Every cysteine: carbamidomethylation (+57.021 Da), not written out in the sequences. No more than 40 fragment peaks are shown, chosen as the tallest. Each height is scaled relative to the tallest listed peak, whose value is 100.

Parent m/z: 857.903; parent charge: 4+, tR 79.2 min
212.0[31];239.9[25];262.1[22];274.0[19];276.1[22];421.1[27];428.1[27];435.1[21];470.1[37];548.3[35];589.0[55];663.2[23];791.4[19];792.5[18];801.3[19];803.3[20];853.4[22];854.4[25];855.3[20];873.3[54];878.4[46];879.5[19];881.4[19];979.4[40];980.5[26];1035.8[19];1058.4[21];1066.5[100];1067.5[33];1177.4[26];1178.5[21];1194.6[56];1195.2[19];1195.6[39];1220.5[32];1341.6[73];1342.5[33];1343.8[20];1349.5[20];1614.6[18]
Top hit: QQDDFGKAVTDCTSNFCLFQSTSKDLLFR
Match confidence: 90%
Lower-ranked matches: none found
Modifications: only the fixed ones
Backbone bonds with an ion: 12 of 28
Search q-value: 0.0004
Measured neutral mass: 3427.583 Da
Stretches of unproven order: D3-V9, T10-N15, C17-L18, K24-D25, L27-R29
Fragment annotation: 1066.5 = y9, 1341.6 = y11, 1194.6 = y10, 873.3 = b8-NH3, 878.4 = y7, 979.4 = y8, 470.1 = b4-NH3, 548.3 = y4, 1342.5 = y11 13C, 1067.5 = y9 13C, 1220.5 = y20²⁺, 980.5 = y8 13C, 1177.4 = a11, 239.9 = b2-NH3, 663.2 = y5 or a6, 853.4 = precursor-H2O⁴⁺, 1058.4 = y27³⁺, 435.1 = y3, 879.5 = y7 13C, 801.3 = b7-H2O, 881.4 = y14²⁺, 1035.8 = b18-NH3²⁺ or b18-H2O²⁺, 791.4 = y6, 1614.6 = y13

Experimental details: The proteins had been digested by trypsin. Which fragmentation method? HCD. Fragment m/z values are accurate only to about 0.5.